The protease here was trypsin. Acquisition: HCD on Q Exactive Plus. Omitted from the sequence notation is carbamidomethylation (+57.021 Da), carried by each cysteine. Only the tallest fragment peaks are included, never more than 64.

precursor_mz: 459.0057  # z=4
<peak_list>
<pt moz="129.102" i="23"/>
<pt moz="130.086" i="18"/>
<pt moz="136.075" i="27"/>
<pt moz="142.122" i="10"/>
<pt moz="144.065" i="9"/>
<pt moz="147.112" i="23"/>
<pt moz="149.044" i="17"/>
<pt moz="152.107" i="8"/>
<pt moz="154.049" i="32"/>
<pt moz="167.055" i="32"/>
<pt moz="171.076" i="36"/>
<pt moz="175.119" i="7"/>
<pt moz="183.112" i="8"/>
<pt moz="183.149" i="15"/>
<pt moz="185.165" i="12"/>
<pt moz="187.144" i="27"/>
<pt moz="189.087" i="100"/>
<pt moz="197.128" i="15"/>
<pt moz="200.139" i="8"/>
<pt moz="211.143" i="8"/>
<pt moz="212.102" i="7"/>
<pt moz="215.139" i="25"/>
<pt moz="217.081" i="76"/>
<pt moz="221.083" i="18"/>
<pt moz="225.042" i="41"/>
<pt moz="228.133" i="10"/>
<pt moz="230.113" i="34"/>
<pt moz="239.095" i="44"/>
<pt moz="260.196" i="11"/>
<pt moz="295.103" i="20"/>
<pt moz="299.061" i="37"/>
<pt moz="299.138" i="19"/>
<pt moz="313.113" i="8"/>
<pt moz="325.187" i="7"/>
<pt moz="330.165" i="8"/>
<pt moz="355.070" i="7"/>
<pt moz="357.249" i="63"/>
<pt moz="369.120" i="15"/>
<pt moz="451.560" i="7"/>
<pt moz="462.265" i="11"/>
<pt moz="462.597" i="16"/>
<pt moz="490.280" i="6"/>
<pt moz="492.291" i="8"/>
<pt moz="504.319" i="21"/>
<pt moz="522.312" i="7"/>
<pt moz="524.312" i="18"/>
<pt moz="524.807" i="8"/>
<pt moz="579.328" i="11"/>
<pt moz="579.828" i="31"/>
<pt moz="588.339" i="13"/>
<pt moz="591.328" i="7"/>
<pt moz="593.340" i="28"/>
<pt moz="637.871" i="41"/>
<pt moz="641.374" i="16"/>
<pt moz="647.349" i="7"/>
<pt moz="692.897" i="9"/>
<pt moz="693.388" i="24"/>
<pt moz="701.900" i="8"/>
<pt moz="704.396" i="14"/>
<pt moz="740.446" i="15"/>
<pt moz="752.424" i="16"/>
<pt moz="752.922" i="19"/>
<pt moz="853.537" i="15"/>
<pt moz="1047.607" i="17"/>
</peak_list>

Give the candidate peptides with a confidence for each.
- SELTQVQGHLVHFPLK	0.99

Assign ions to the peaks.
189.087 → a2
217.081 → b2
357.249 → y3
637.871 → y11^2
230.113 → int. TQ
579.828 → y10-17^2
187.144 → int. LT-28
215.139 → int. LT
693.388 → y12-17^2
147.112 → y1
129.102 → y1-18
504.319 → y4
752.922 → y13^2 isotope
524.312 → y9^2
130.086 → y1-17
1047.607 → y9
752.424 → y13^2
641.374 → y5
197.128 → int. LT-18
183.149 → int. PL-28
740.446 → y6
588.339 → y10^2
260.196 → y2
228.133 → int. QV
200.139 → int. QV-28
330.165 → b3
211.143 → int. PL
701.900 → y12^2
212.102 → int. TQ-18

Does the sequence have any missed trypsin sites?
The peptide contains none.

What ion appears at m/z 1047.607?
m/z 1047.607 corresponds to y9, i.e. the last 9 residues (GHLVHFPLK), charge 1+.